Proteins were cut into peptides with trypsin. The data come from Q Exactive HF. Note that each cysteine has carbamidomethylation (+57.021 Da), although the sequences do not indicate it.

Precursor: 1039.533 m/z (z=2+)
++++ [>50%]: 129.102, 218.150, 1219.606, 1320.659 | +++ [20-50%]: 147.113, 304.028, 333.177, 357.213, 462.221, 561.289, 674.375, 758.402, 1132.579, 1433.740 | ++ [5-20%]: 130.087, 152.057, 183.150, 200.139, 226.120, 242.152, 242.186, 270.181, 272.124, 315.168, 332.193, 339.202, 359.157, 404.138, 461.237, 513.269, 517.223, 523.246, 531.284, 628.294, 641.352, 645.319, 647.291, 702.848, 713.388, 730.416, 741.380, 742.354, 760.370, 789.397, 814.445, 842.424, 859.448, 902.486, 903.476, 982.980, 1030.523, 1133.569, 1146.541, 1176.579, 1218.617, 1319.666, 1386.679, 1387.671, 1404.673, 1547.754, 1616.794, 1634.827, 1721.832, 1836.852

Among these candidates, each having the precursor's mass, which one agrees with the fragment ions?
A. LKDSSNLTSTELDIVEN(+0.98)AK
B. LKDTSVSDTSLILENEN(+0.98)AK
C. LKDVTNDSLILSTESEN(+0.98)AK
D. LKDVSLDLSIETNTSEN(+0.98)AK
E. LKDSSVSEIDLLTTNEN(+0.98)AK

Select A (LKDSSNLTSTELDIVEN(+0.98)AK). Count of matched b and y ions: 26 for A, 9 for B, 9 for C, 9 for D and 12 for E.

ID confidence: 0.99
What each peak is: 147.113 y1, 218.150 y2, 333.177 y3, 462.221 y4, 561.289 y5, 674.375 y6, 789.397 y7, 902.486 y8, 1132.579 y10, 1219.606 y11, 1320.659 y12, 1433.740 y13, 1547.754 y14, 1634.827 y15, 1721.832 y16, 1836.852 y17, 982.980 y18^2+, 242.186 b2, 357.213 b3, 531.284 b5, 645.319 b6, 758.402 b7, 859.448 b8, 1176.579 b11, 1404.673 b13, 702.848 b13^2+, 129.102 y1-H2O, 130.087 y1-NH3, 200.139 y2-H2O, 315.168 y3-H2O, 1616.794 y15-H2O, 339.202 b3-H2O, 513.269 b5-H2O, 628.294 b6-NH3, 741.380 b7-NH3, 842.424 b8-NH3, 1386.679 b13-H2O, 1387.671 b13-NH3, 1030.523 prec-H2O^2+